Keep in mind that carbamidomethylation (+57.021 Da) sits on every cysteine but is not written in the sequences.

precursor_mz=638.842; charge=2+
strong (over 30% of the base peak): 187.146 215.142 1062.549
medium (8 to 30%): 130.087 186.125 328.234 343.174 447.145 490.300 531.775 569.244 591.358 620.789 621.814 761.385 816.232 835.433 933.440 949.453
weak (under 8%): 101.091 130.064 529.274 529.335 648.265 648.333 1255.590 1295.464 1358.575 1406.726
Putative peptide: TILNDETPVFK, secure
PTMs: none | Formula: C58H93N13O19 | Share of listed intensity explained: 67% | Bond coverage: 5 of 10 | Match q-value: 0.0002 | Order not fixed by the main ion series: T1-I2, D5-E6, P8-K11
Peak identities: 490.30 is y4, 591.36 is y5 +T, 835.43 is y7 +DE, 949.45 is y8 +N, 1062.55 is y9 +L, 531.78 is y9^2, 215.14 is b2 +TI, 130.09 is y1-17, 187.15 is a2

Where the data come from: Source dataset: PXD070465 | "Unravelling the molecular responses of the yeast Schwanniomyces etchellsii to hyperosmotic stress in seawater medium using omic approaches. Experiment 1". Schwanniomyces etchellsii was grown in freshwater-based (YPD) or seawater-based (SW-YPD) medium and sampled at different growth stages. Proteomes were compared to find molecular features behind its halotolerance. Sample details: organism: Schwanniomyces etchellsii; strain: CECT 11406; material: yeast cells. The protein sample was treated with trypsin for digestion. MS/MS acquired on TripleTOF 6600+.